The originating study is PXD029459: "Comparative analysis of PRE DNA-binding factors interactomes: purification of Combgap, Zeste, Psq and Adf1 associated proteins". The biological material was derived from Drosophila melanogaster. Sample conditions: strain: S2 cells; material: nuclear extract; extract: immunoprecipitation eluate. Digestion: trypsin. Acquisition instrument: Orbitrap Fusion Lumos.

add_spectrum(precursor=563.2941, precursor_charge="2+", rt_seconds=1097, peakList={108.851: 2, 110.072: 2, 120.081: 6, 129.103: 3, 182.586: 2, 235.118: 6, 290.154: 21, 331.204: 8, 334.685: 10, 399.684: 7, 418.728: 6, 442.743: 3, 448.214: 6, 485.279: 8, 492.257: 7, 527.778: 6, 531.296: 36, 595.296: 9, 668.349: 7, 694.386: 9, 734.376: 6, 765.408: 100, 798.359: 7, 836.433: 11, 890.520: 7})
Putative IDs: {"AAFAPHPTTGR": 0.99}
Modifications: none; Calculated monoisotopic mass: 1124.5727 Da; Share of listed intensity explained: 75%; Order taken from the database: P7-R11
Peak annotations: 765.408 [y7], 531.296 [y5], 290.154 [b3], 836.433 [y8], 334.685 [y6^2+], 595.296 [b6], 668.349 [y6], 492.257 [y9^2+], 120.081 [immonium F], 418.728 [y8^2+], 527.778 [y10^2+], 110.072 [immonium H]